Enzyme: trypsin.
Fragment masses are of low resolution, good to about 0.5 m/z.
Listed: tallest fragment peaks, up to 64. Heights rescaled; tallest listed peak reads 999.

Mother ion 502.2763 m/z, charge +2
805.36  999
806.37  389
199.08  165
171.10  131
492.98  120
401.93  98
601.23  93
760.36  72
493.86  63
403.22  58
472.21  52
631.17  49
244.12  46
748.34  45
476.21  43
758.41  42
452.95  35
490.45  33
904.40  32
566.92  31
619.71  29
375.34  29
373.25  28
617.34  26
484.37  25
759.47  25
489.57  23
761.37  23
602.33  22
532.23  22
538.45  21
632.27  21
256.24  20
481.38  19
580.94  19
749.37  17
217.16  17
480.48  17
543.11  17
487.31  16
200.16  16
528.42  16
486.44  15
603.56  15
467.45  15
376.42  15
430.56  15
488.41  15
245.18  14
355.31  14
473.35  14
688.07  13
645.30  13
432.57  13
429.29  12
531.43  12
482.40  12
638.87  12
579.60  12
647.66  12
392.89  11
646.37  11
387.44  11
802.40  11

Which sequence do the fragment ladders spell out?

The uncharged mass of the precursor at m/z 502.2763 (2+) is 1002.538 Da.

y ladder (C-terminus first), start = water + proton (19.018):
y2 244.12: +225.10 = a gap that fits K/Q + P (order open)
y3 373.25: +129.13 = E
y4 472.21: +98.96 = V
y5 601.23: +129.02 = E
y6 748.34: +147.11 = F
y7 805.36: +57.02 = G
y8 904.40: +99.04 = V
What is left from the last y ion to MH+: 99.15 = V

b series, N-terminal residue first, counted from a proton (1.007):
b2 199.08: +198.07 = a gap that fits P + T, or V + V (order open)
b3 256.24: +57.16 = G
b4 403.22: +146.98 = F
b5 532.23: +129.01 = E
b6 631.17: +98.94 = V
b7 760.36: +129.19 = E
Interval from the last b ion to the full peptide (MH+ less H2O): 225.17 = a gap that fits K/Q + P (order open)

What the steps support is VVGFEVE<gap 225.10>; they leave the rest open.

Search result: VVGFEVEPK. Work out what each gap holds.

PK accounts for the 225.10 gap (calc. 225.148).
Peptide mass: 1002.539 Da (calculated).

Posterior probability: 99%
Assignments:
171.10 a2
199.08 b2
244.12 y2
256.24 b3
373.25 y3
403.22 b4
472.21 y4
473.35 y4 isotope
492.98 precursor-H2O 2+
532.23 b5
601.23 y5
602.33 y5 isotope
631.17 b6
632.27 b6 isotope
748.34 y6
749.37 y6 isotope
760.36 b7
761.37 b7 isotope
805.36 y7
806.37 y7 isotope
904.40 y8